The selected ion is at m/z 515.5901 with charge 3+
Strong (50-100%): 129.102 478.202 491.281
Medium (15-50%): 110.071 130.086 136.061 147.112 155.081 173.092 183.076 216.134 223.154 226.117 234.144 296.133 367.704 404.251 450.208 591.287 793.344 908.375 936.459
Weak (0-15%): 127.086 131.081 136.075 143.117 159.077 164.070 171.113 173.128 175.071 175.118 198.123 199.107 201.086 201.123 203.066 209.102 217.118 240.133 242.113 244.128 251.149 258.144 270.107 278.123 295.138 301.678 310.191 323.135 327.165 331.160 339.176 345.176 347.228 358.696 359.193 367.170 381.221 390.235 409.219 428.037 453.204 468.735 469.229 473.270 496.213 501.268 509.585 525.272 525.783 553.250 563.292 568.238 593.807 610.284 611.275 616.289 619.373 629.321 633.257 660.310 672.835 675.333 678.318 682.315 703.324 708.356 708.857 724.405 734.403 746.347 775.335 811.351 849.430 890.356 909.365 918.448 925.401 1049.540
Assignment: EASAHISDDKSGLSK
Confidence in the match: confident
Modified residues: none | Formula: C63H105N19O26 | Precursor mass error: +0.4 ppm | Explained intensity: 81% | Backbone bonds with an ion: 14 of 14 | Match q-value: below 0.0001 | Measured neutral mass: 1543.748 Da
Labelled peaks: {"y(1)-H2O": 129.102, "y(5)": 491.281, "b(5)-H2O": 478.202, "imm. H": 110.071, "y(2)": 234.144, "y(9)": 936.459, "y(7)²⁺": 367.704, "b(8)-H2O": 793.344, "a(2)": 173.092, "y(1)-NH3": 130.086, "y(1)": 147.112, "int SAH": 296.133, "b(6)-H2O": 591.287, "int HI-CO": 223.154, "y(4)": 404.251, "b(9)-H2O": 908.375, "b(2)-H2O": 183.076, "y(2)-H2O": 216.134, "y(10)": 1049.540, "int HI": 251.149, "y(11)²⁺": 593.807, "y(6)²⁺": 310.191, "y(6)": 619.373, "b(7)-H2O": 678.318, "int HISD": 453.204, "prec-H2O³⁺": 509.585, "y(13)²⁺": 672.835, "y(7)-H2O²⁺": 358.696, "y(5)-H2O": 473.270, "b(3)-H2O": 270.107, "y(9)²⁺": 468.735, "y(7)": 734.403, "y(8)": 849.430, "int AH": 209.102, "int SAHI": 409.219, "int DK": 244.128, "y(6)-NH3²⁺": 301.678, "int SGL": 258.144, "int GL": 171.113, "y(14)²⁺+i": 708.857, "y(10)²⁺": 525.272, "b(5)": 496.213, "b(2)": 201.086, "y(14)²⁺": 708.356, "int SGLS": 345.176, "int IS": 201.123, "int SGL-H2O": 240.133, "b(8)": 811.351, "int SAH-H2O": 278.123, "int ASAH": 367.170, "int DKS": 331.160, "int AS-CO": 131.081, "y(12)²⁺": 629.321, "int SD-CO": 175.071, "int GL-CO": 143.117, "y(9)-H2O": 918.448, "int SD": 203.066, "y(7)-NH3²⁺": 359.193, "y(3)": 347.228, "int IS-CO": 173.128, "int AS": 159.077, "y(2)-NH3": 217.118}

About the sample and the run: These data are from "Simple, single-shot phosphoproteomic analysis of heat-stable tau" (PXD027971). The study's record names Macaca mulatta and Rattus norvegicus. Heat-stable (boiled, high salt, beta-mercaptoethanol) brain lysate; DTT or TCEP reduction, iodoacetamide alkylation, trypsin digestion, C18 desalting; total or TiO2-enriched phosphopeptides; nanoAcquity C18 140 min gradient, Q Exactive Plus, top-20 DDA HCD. Sample conditions: material: dorsolateral prefrontal cortex; time: 15.5 years of age; age group: young; extract: heat-stable fraction, TiO2 phosphopeptide enrichment. Peptides were generated by digestion with trypsin.